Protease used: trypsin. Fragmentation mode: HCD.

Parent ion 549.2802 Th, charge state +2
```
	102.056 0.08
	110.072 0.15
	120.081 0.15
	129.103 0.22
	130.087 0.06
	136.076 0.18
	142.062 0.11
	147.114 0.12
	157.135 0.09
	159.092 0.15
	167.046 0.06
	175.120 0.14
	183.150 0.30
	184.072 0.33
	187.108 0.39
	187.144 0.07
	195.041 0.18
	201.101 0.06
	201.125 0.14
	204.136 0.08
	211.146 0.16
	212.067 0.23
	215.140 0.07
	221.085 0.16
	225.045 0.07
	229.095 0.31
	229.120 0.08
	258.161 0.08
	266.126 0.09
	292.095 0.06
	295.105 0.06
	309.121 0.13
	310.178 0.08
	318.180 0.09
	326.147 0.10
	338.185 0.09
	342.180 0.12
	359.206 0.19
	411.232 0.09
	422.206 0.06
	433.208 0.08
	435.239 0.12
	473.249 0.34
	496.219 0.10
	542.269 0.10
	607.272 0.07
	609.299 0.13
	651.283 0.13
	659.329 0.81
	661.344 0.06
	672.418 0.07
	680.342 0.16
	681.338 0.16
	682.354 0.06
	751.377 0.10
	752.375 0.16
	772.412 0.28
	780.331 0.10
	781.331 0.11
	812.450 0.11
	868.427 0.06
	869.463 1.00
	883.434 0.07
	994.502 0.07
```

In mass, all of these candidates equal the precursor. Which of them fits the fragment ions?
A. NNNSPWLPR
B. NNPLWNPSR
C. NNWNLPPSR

B - NNPLWNPSR. The number of matched b and y ions is 4 for A, 9 for B and 5 for C.

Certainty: 0.99
Peaks accounted for:
159.092 → Imm-W
175.120 → y1
183.150 → int(PL-28)
201.101 → a2
211.146 → int(PL)
212.067 → b2-17
229.095 → b2
309.121 → b3-17
326.147 → b3
342.180 → y3-17
359.206 → y3
422.206 → b4-17
435.239 → y7(2+)
473.249 → y4
659.329 → y5
772.412 → y6
869.463 → y7